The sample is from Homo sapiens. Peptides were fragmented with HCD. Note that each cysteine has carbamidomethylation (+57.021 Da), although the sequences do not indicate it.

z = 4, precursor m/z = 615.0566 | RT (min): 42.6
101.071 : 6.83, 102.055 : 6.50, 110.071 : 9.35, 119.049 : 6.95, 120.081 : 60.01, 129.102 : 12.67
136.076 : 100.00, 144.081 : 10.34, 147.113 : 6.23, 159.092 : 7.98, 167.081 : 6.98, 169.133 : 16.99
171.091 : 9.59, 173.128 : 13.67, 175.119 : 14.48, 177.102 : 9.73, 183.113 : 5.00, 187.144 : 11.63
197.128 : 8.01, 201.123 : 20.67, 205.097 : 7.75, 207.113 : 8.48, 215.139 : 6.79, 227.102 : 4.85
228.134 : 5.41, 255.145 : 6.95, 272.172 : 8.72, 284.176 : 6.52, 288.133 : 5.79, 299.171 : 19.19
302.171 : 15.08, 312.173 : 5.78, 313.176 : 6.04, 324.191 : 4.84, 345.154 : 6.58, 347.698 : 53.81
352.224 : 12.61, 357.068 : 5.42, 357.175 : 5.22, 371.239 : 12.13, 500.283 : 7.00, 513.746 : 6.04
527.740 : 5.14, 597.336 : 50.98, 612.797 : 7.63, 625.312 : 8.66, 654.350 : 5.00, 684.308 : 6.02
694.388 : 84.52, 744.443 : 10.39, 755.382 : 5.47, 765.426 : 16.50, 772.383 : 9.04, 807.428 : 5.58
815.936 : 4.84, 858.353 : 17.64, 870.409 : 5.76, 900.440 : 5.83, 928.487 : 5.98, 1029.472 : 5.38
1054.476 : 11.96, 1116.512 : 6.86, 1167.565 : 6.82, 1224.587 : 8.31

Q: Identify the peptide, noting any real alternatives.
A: {"(+43.01)-LNDGHFMPVLGFGTYAPPEVPR": 0.99}

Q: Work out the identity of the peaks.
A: y1 +R at 175.12 | y2 +P at 272.17 | y3 +V at 371.24 | y4 +E at 500.28 | y5 +P at 597.34 | y5²⁺ at 299.17 | y6 +P at 694.39 | y6²⁺ at 347.70 | y7 +A at 765.43 | y8 +Y at 928.49 | b7 at 858.35 | b9 +PV at 1054.48 | b9²⁺ at 527.74 | b10 +L at 1167.57 | b11 +G at 1224.59 | b11²⁺ at 612.80 | y2-NH3 at 255.15 | a1 at 129.10 | int. PV-CO at 169.13 | int. GF-CO at 177.10 | int. PV at 197.13 | int. GF at 205.10 | int. PE at 227.10 | imm(E) at 102.06 | imm(H) at 110.07 | imm(F) at 120.08 | imm(Y) at 136.08

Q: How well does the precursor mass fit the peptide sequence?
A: By calculation the m/z is 615.0560, which means an error of +1.1 ppm.